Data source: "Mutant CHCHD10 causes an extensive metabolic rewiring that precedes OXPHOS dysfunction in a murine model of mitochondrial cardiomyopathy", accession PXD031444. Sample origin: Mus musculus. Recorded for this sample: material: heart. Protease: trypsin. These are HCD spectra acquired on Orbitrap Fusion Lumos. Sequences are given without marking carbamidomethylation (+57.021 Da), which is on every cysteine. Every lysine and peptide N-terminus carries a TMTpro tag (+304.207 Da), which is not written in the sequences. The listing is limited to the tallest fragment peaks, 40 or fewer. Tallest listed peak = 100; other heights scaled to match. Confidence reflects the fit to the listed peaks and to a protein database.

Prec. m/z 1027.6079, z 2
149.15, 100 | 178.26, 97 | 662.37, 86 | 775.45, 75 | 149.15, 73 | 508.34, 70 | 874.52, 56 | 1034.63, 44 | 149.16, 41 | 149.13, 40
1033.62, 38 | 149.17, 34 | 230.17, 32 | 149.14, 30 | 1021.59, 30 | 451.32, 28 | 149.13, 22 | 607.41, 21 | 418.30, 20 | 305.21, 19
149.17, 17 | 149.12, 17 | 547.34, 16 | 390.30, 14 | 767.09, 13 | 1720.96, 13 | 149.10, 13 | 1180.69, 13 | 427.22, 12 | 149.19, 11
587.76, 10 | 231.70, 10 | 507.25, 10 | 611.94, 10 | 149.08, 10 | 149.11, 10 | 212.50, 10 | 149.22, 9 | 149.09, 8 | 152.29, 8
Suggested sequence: LEDLVFPSEIVGK
Match confidence: 99%
Elemental formula: C83[13C]14H158N16[15N]4O27
Calculated monoisotopic mass: 2053.1956 Da
Mass error: +2.7 ppm
Bonds covered: 9 of 12
Source protein: Small ribosomal subunit protein eS7 (Rps7, P62082)
Position in protein: 130-142
Residues whose order the peaks leave open: P7-I10
Peak labels: {"y1": 451.32, "y2": 508.34, "y3": 607.41, "y7": 1033.62, "y8": 1180.69, "b1": 418.30, "b2": 547.34, "b3": 662.37, "b4": 775.45, "b5": 874.52, "b6": 1021.59, "a1": 390.30, "internal PSEI": 427.22, "tag ion": 305.21, "y7 isotope": 1034.63}